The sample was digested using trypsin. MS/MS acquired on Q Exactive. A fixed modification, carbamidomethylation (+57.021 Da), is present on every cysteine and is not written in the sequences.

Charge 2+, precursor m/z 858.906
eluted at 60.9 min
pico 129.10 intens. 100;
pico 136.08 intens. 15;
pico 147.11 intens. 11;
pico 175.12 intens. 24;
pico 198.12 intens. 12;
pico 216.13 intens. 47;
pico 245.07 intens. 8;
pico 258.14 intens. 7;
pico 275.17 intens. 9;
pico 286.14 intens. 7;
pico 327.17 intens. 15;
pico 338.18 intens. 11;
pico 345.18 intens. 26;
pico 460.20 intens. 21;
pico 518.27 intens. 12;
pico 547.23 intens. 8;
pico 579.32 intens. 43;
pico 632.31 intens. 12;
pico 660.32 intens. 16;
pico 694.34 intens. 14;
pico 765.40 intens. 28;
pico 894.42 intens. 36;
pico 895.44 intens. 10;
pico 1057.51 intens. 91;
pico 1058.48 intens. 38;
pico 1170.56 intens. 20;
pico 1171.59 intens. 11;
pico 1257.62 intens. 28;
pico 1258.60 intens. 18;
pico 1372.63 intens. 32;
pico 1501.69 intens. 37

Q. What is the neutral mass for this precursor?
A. It comes to 1715.797 Da, via (m/z − 1.00728) × 2.

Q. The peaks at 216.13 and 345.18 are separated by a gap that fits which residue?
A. Subtraction gives 129.05, which matches the residue mass of glutamate (E) (129.04).

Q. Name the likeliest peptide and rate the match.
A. SKEDSIYEADLQYR 99%

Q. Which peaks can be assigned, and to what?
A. 136.08 [immonium Y]; 175.12 [y1]; 198.12 [b2-H2O]; 216.13 [b2]; 245.07 [internal-ED]; 258.14 [internal-KE]; 327.17 [b3-H2O]; 338.18 [y2]; 345.18 [b3]; 460.20 [b4]; 547.23 [b5]; 579.32 [y4]; 660.32 [b6]; 694.34 [y5]; 765.40 [y6]; 894.42 [y7]; 1057.51 [y8]; 1170.56 [y9]; 1257.62 [y10]; 1372.63 [y11]; 1501.69 [y12]

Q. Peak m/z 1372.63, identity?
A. The peak at m/z 1372.63 is the ion y11, which here means the last 11 residues (DSIYEADLQYR), charge 1+.